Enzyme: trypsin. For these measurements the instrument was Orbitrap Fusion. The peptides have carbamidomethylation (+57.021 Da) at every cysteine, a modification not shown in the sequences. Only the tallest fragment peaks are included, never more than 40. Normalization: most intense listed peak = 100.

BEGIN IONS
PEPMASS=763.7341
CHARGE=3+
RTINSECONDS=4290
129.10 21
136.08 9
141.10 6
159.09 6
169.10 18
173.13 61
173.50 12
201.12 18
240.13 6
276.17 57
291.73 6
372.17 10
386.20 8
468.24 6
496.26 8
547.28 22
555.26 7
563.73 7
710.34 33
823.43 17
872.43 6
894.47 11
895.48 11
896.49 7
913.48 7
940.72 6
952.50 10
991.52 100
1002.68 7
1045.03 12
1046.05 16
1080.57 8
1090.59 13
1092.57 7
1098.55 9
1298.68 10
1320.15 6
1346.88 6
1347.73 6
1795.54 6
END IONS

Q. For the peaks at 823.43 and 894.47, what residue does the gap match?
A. The observed gap, 71.04, agrees with the residue mass of alanine (A), 71.04.

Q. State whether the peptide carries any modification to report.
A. None.

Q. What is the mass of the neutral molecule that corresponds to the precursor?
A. The expression (m/z − 1.00728) × 3 evaluates to 2288.180 Da.

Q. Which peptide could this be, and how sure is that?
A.
1. SLGQWLQEEKVPAIYGVDTR	99%

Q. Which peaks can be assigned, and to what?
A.
276.17	y2
547.28	y5
710.34	y6
823.43	y7
894.47	y8
991.52	y9
496.26	y9++
1090.59	y10
1347.73	y12
952.50	y16++
1045.03	y18++
201.12	b2
386.20	b4
1298.68	b11
1092.57	y19-H2O++
240.13	b3-H2O
555.26	b5-NH3
173.13	a2
141.10	int PA-CO
169.10	int PA
372.17	int GQW
136.08	Imm-Y
159.09	Imm-W
895.48	y8 M+1

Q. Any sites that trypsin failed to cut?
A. Yes: after K10 (1 in all).